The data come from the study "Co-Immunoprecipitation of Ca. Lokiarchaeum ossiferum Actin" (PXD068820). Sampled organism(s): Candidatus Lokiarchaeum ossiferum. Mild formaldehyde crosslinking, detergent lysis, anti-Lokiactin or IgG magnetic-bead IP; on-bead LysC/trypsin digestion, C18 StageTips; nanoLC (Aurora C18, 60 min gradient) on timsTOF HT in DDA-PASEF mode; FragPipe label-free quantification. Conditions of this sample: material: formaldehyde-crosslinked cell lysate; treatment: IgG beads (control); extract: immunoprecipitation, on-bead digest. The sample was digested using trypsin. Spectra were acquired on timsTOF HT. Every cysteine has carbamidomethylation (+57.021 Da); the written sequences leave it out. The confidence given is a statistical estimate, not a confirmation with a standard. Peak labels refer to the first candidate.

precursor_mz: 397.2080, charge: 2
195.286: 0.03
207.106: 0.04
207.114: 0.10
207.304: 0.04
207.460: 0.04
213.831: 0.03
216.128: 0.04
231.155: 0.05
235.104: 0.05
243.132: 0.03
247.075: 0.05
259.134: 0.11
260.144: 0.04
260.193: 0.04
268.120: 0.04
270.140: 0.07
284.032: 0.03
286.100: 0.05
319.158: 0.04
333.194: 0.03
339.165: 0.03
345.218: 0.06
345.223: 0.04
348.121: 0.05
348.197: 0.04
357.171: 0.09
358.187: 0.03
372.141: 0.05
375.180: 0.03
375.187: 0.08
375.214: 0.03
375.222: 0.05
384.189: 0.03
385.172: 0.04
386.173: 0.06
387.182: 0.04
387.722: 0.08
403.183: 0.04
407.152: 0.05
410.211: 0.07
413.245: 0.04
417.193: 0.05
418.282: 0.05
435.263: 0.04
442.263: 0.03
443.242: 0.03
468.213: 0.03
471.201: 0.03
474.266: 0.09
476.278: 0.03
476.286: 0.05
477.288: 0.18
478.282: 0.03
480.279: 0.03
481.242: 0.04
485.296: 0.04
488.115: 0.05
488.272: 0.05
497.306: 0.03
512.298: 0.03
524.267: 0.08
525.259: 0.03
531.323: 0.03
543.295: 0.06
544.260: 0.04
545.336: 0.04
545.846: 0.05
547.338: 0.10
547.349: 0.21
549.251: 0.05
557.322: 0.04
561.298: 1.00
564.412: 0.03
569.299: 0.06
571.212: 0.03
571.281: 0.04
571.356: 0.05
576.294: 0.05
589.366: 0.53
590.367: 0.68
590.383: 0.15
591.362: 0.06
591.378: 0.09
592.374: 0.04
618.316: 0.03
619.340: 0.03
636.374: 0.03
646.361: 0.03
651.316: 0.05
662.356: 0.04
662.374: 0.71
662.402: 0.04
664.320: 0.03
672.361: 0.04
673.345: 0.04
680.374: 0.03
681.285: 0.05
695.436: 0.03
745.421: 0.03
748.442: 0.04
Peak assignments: 260.193 = y2 +IK, 547.349 = y5 +TSV, 662.374 = y6 +D, 247.075 = b2 +MD, 348.121 = b3 +T
Candidates:
  MDTSVIK | fairly high
Chemical formula: C33H60N8O12S
Error: -4.6 ppm
Explained intensity: 14%
Cleavages seen: 4 of 6
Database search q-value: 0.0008
Stretches of unproven order: S4-V5, I6-K7